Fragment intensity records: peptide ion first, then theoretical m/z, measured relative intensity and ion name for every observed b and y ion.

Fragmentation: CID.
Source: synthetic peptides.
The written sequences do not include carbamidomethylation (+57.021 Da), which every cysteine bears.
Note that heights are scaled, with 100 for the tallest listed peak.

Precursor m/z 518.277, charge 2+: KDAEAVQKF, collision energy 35
(166.0863,8) y1
(222.6081,5) b4^2+
(244.1292,13) b2
(258.1266,1) b5^2+
(261.1577,9) y4^2+
(294.1812,28) y2
(315.1663,8) b3
(371.6901,3) b7^2+
(396.7162,1) y7^2+
(422.2398,11) y3
(435.7376,14) b8^2+
(444.2089,40) b4
(454.2296,6) y8^2+
(592.3453,21) y5
(614.3144,55) b6
(721.3879,7) y6
(742.3730,100) b7
(792.4250,32) y7
(870.4680,29) b8
(907.4520,78) y8

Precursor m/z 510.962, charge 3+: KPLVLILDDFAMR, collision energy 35
(175.1190,3) y1
(189.1019,1) y3^2+
(226.1550,2) b2
(262.6361,5) y4^2+
(306.1594,20) y2
(320.1496,5) y5^2+
(332.7415,17) b6^2+
(339.2391,2) b3
(377.1966,75) y3
(389.2835,54) b7^2+
(434.2051,73) y7^2+
(438.3075,22) b4
(446.7969,56) b8^2+
(490.7471,22) y8^2+
(504.3104,27) b9^2+
(524.2650,31) y4
(547.2892,11) y9^2+
(551.3915,31) b5
(577.8446,37) b10^2+
(596.8234,6) y10^2+
(613.3632,16) b11^2+
(639.2919,40) y5
(653.3654,4) y11^2+
(664.4756,100) b6
(678.8834,7) b12^2+
(754.3188,83) y6
(777.5597,23) b7
(867.4029,21) y7
(892.5866,5) b8
(980.4870,1) y8
(1007.6136,3) b9

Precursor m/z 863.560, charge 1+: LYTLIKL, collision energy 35
(260.1969,9) y2
(277.1547,5) b2
(373.2809,16) y3
(378.2024,41) b3
(486.3650,11) y4
(491.2864,100) b4
(587.4127,31) y5
(604.3705,95) b5
(732.4655,22) b6
(750.4760,27) y6

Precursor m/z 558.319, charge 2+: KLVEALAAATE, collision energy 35
(242.1863,1) b2
(249.1081,46) y2
(320.1452,20) y3
(341.2547,6) b3
(391.1823,15) y4
(398.7500,3) b8^2+
(434.2686,11) b9^2+
(462.2195,46) y5
(470.2973,12) b4
(484.7924,56) b10^2+
(541.3344,17) b5
(575.3035,10) y6
(646.3406,7) y7
(654.4185,50) b6
(725.4556,41) b7
(775.3832,9) y8
(796.4927,55) b8
(867.5298,100) b9
(874.4517,3) y9
(968.5775,49) b10
(987.5357,4) y10

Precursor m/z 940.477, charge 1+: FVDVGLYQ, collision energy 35
(310.1397,8) y2
(362.1711,2) b3
(423.2238,3) y3
(461.2395,3) b4
(480.2453,11) y4
(518.2609,4) b5
(579.3137,13) y5
(631.3450,48) b6
(694.3406,13) y6
(793.4091,3) y7
(794.4083,100) b7

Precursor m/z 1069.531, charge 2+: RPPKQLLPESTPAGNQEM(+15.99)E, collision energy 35
(479.3089,3) b4
(552.1970,2) y4
(607.3674,3) b5
(720.4515,10) b6
(723.2614,4) y6
(794.2985,4) y7
(833.5356,100) b7
(857.9654,12) b16^2+
(891.3513,61) y8
(922.4867,27) b17^2+
(930.5883,4) b8
(992.3989,9) y9
(996.0044,14) b18^2+
(1059.6310,7) b9
(1079.4310,3) y10
(1146.6630,10) b10
(1247.7107,49) b11
(1305.5264,62) y12
(1344.7634,2) b12
(1415.8005,19) b13
(1418.6104,7) y13
(1472.8220,6) b14
(1531.6945,1) y14
(1586.8649,9) b15
(1659.7531,1) y15
(1714.9235,3) b16
(1787.8480,1) y16
(1843.9661,1) b17
(1884.9008,7) y17

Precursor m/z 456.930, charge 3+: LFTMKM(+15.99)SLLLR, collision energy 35
(201.1472,1) y3^2+
(261.1598,13) b2
(288.2030,5) y2
(362.2074,2) b3
(374.7229,1) y6^2+
(384.6928,1) b6^2+
(401.2871,23) y3
(428.2088,2) b7^2+
(438.7704,9) y7^2+
(484.7508,7) b8^2+
(504.2906,4) y8^2+
(514.3712,2) y4
(541.2928,2) b9^2+
(554.8145,100) y9^2+
(601.4032,2) y5
(621.3429,1) b5
(628.3487,12) y10^2+

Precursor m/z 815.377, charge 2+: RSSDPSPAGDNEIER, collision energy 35
(331.1725,1) b3
(417.2456,2) y3
(428.2014,2) b9^2+
(446.1994,64) b4
(630.2842,2) b6
(660.3311,16) y5
(775.3581,2) y6
(798.3741,3) b8
(970.4225,12) b10
(1000.4694,2) y9
(1184.5542,100) y11
(1213.5079,3) b12
(1455.6346,4) b14

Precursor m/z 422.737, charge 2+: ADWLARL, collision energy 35
(132.1019,10) y1
(187.0713,24) b2
(288.2030,18) y2
(329.7054,94) y5^2+
(357.1901,37) b6^2+
(359.2401,100) y3
(373.1506,35) b3
(387.2189,11) y6^2+
(472.3242,51) y4
(486.2347,42) b4
(557.2719,10) b5
(658.4035,61) y5
(713.3729,35) b6
(773.4304,2) y6

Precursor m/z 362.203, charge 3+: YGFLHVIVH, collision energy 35
(156.0768,8) y1
(221.0921,8) b2
(234.1525,2) y4^2+
(255.1452,2) y2
(302.6819,7) y5^2+
(309.6554,9) b5^2+
(368.2292,4) y3
(432.7581,35) y7^2+
(461.2689,100) y8^2+
(467.2976,11) y4
(604.3566,2) y5
(618.3035,1) b5

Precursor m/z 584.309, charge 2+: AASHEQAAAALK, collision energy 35
(260.1969,7) y2
(331.2340,9) y3
(367.1725,8) b4
(383.6776,1) b8^2+
(402.2711,10) y4
(419.1961,9) b9^2+
(454.7147,6) b10^2+
(469.7563,64) y9^2+
(473.3082,11) y5
(496.2150,21) b5
(511.2567,1) b11^2+
(513.2723,100) y10^2+
(544.3453,16) y6
(548.7909,15) y11^2+
(624.2736,8) b6
(672.4039,29) y7
(695.3107,10) b7
(766.3478,14) b8
(801.4465,49) y8
(837.3849,18) b9
(908.4221,34) b10
(938.5054,7) y9
(1021.5061,25) b11
(1025.5375,5) y10

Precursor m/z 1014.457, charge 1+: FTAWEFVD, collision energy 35
(506.2398,3) b4
(509.2242,3) y4
(635.2824,15) b5
(695.3035,16) y5
(766.3406,5) y6
(782.3508,40) b6
(867.3883,3) y7
(881.4192,100) b7

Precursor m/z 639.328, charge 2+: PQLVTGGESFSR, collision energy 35
(226.1186,37) b2
(262.1510,5) y2
(339.2027,39) b3
(341.6614,1) y6^2+
(409.2194,5) y3
(438.2711,25) b4
(496.2514,11) y4
(539.3188,11) b5
(590.8015,4) y11^2+
(596.3402,6) b6
(625.2940,4) y5
(682.3155,13) y6
(739.3369,46) y7
(782.4043,6) b8
(840.3846,100) y8
(869.4363,3) b9
(939.4531,63) y9
(1016.5048,3) b10
(1052.5371,85) y10
(1103.5367,2) b11
(1180.5957,3) y11